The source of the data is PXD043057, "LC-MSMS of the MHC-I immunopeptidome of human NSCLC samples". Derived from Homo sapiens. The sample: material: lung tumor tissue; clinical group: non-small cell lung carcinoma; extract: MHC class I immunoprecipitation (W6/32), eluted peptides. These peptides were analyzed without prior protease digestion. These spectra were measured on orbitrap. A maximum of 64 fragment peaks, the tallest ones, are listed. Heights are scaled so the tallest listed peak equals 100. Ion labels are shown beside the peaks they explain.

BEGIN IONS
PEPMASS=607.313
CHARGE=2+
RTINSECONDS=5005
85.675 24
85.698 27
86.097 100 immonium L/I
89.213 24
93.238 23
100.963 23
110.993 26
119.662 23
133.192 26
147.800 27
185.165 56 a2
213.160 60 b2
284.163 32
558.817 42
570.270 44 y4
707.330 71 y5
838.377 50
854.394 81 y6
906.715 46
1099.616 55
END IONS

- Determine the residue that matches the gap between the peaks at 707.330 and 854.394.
  The difference is 147.064, which corresponds to phenylalanine (F), residue mass 147.068.

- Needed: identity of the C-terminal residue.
  Tyrosine, Y.

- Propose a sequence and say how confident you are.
  VLFFHTMRY [firm, 99%]